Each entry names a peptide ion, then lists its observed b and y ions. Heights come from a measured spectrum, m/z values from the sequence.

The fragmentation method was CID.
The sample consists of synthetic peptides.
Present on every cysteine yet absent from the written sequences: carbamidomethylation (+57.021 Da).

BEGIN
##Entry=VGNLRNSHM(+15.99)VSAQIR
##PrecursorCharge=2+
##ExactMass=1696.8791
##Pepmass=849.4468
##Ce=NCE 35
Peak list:
(288.203 : 14) y2
(384.224 : 7) b4
(416.262 : 14) y3
(439.733 : 7) b8++
(487.299 : 36) y4
(513.251 : 21) b9++
(540.325 : 64) b5
(574.331 : 36) y5
(606.301 : 14) b11++
(641.820 : 7) b12++
(654.368 : 43) b6
(657.838 : 21) y11++
(673.399 : 100) y6
(705.849 : 86) b13++
(714.380 : 36) y12++
(741.400 : 29) b7
(762.391 : 57) b14++
(771.402 : 36) y13++
(799.913 : 36) y14++
(820.435 : 21) y7
(878.459 : 43) b8
(957.493 : 21) y8
(1025.495 : 14) b9
(1044.526 : 21) y9
(1124.563 : 21) b10
(1158.568 : 57) y10
(1211.595 : 7) b11
(1282.632 : 21) b12
(1523.775 : 93) b14
(1541.797 : 14) y13
END

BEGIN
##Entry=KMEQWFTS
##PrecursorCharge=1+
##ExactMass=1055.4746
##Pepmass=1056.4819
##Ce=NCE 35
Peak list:
(354.166 : 2) y3
(389.185 : 6) b3
(517.244 : 8) b4
(540.245 : 4) y4
(668.304 : 10) y5
(703.323 : 26) b5
(797.346 : 2) y6
(850.392 : 78) b6
(928.387 : 2) y7
(951.439 : 100) b7
END

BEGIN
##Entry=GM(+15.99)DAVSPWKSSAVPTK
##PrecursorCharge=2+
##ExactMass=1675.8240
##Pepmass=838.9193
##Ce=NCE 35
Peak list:
(345.213 : 87) y3
(444.282 : 7) y4
(594.325 : 7) y11++
(679.377 : 47) y13++
(689.383 : 20) y7
(736.891 : 13) y14++
(810.409 : 7) y15++
(817.478 : 20) y8
(1100.610 : 60) y10
(1187.642 : 67) y11
(1233.557 : 7) b12
(1286.710 : 13) y12
(1332.625 : 100) b13
END

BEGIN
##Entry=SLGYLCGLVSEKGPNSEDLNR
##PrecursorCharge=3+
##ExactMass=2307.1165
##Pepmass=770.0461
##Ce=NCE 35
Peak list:
(258.145 : 2) b3
(402.246 : 3) y3
(421.208 : 5) b4
(472.725 : 3) y8++
(501.236 : 3) y9++
(517.273 : 3) y4
(534.292 : 6) b5
(565.283 : 9) y10++
(629.805 : 10) y11++
(646.315 : 2) y5
(673.321 : 32) y12++
(682.848 : 2) b13++
(694.323 : 5) b6
(722.855 : 25) y13++
(731.374 : 1) b14++
(733.348 : 4) y6
(751.344 : 6) b7
(779.397 : 2) y14++
(807.908 : 34) y15++
(847.390 : 2) y7
(864.428 : 4) b8
(887.923 : 67) y16++
(896.433 : 1) b17++
(944.443 : 68) y8
(963.497 : 5) b9
(1001.465 : 5) y9
(1025.997 : 12) y18++
(1050.529 : 2) b10
(1054.507 : 100) y19++
(1179.571 : 1) b11
END

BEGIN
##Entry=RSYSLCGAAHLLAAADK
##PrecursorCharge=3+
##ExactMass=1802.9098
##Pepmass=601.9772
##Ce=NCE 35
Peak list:
(244.140 : 3) b2
(247.622 : 2) b4++
(262.140 : 9) y2
(294.671 : 1) y6++
(333.177 : 7) y3
(351.213 : 2) y7++
(384.179 : 3) b6++
(404.214 : 11) y4
(407.204 : 4) b3
(412.690 : 5) b7++
(419.743 : 35) y8++
(448.208 : 9) b8++
(455.261 : 8) y9++
(475.251 : 21) y5
(483.727 : 3) b9++
(490.780 : 7) y10++
(494.236 : 9) b4
(519.291 : 12) y11++
(552.256 : 100) b10++
(588.335 : 66) y6
(607.320 : 5) b5
(608.798 : 32) b11++
(655.848 : 8) y13++
(665.340 : 43) b12++
(699.364 : 3) y14++
(700.859 : 37) b13++
(701.419 : 82) y7
(736.377 : 50) b14++
(767.350 : 9) b6
(771.896 : 16) b15++
(780.896 : 11) y15++
(824.372 : 20) b7
(829.409 : 84) b16++
(838.478 : 49) y8
(895.409 : 21) b8
(909.515 : 12) y9
(966.446 : 50) b9
(980.552 : 3) y10
(1037.574 : 8) y11
(1103.505 : 2) b10
(1197.604 : 1) y12
(1216.589 : 2) b11
END

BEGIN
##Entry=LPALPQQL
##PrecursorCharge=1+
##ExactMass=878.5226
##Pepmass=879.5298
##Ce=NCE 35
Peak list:
(260.160 : 4) y2
(282.181 : 2) b3
(388.219 : 2) y3
(395.265 : 3) b4
(485.272 : 100) y4
(492.318 : 1) b5
(598.356 : 16) y5
(620.377 : 8) b6
(669.393 : 2) y6
(748.435 : 27) b7
(766.446 : 12) y7
END

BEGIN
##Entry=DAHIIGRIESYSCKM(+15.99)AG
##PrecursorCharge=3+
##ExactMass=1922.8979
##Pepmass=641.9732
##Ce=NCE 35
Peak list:
(211.607 : 6) y4++
(219.111 : 2) b4++
(294.112 : 6) y3
(324.130 : 33) b3
(382.214 : 5) b7++
(416.670 : 2) y7++
(422.207 : 2) y4
(437.214 : 20) b4
(438.756 : 8) b8++
(460.186 : 1) y8++
(503.277 : 9) b9++
(524.707 : 5) y9++
(546.793 : 12) b10++
(550.298 : 15) b5
(581.249 : 4) y10++
(582.237 : 13) y5
(607.320 : 14) b6
(628.325 : 9) b11++
(659.300 : 4) y11++
(669.269 : 7) y6
(671.841 : 9) b12++
(687.811 : 34) y12++
(744.353 : 100) y13++
(751.856 : 5) b13++
(763.421 : 6) b7
(800.895 : 82) y14++
(815.904 : 29) b14++
(832.333 : 6) y7
(869.424 : 8) y15++
(876.505 : 4) b8
(889.422 : 6) b15++
(919.365 : 8) y8
(924.940 : 2) b16++
(1005.548 : 5) b9
(1048.407 : 2) y9
(1092.580 : 4) b10
(1255.643 : 4) b11
END

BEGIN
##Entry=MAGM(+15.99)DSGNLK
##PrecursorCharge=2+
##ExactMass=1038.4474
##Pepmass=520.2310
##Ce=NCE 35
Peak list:
(203.085 : 21) b2
(260.106 : 11) b3
(374.240 : 3) y3
(390.681 : 5) y7++
(407.142 : 13) b4
(419.192 : 18) y8++
(431.261 : 8) y4
(454.711 : 30) y9++
(609.201 : 2) b6
(633.320 : 32) y6
(780.265 : 12) b8
(837.377 : 100) y8
(893.349 : 6) b9
(908.414 : 29) y9
END

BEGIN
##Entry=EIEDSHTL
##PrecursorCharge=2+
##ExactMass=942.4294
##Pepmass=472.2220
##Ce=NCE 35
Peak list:
(233.150 : 5) y2
(243.134 : 7) b2
(351.159 : 35) y6++
(370.208 : 16) y3
(372.177 : 1) b3
(406.675 : 8) b7++
(407.701 : 6) y7++
(457.241 : 46) y4
(572.267 : 100) y5
(701.310 : 35) y6
(812.342 : 2) b7
END

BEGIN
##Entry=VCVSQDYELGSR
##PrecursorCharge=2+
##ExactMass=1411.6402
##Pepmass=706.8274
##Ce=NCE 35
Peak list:
(260.106 : 29) b2
(262.151 : 4) y2
(319.172 : 20) y3
(359.175 : 19) b3
(432.257 : 27) y4
(446.207 : 5) b4
(561.299 : 17) y5
(574.265 : 8) b5
(577.278 : 2) y10++
(657.293 : 24) y11++
(689.292 : 18) b6
(724.362 : 21) y6
(839.389 : 38) y7
(852.356 : 7) b7
(967.448 : 24) y8
(981.398 : 13) b8
(1054.480 : 100) y9
(1094.482 : 17) b9
(1151.504 : 5) b10
(1153.548 : 79) y10
(1238.536 : 2) b11
END

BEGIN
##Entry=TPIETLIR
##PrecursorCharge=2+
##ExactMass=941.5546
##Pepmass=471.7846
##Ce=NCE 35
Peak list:
(175.119 : 3) y1
(199.108 : 9) b2
(288.203 : 5) y2
(312.192 : 10) b3
(372.734 : 12) y6++
(401.287 : 6) y3
(421.261 : 100) y7++
(441.234 : 13) b4
(502.335 : 38) y4
(542.282 : 2) b5
(631.377 : 58) y5
(655.366 : 2) b6
(744.461 : 45) y6
(768.450 : 2) b7
(841.514 : 4) y7
END

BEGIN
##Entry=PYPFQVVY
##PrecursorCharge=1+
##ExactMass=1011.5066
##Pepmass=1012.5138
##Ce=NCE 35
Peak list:
(358.176 : 2) b3
(505.245 : 7) b4
(508.277 : 2) y4
(633.303 : 22) b5
(732.372 : 83) b6
(752.398 : 52) y6
(831.440 : 100) b7
(915.461 : 5) y7
END

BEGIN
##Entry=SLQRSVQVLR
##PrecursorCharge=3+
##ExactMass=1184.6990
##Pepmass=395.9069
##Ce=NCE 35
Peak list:
(175.119 : 3) y1
(201.123 : 14) b2
(258.169 : 4) y4++
(286.661 : 2) b5++
(288.203 : 4) y2
(329.182 : 3) b3
(336.195 : 15) b6++
(387.271 : 16) y3
(400.225 : 1) b7++
(429.269 : 8) y7++
(449.759 : 3) b8++
(485.283 : 7) b4
(493.299 : 100) y8++
(515.330 : 30) y4
(549.841 : 2) y9++
(671.383 : 4) b6
END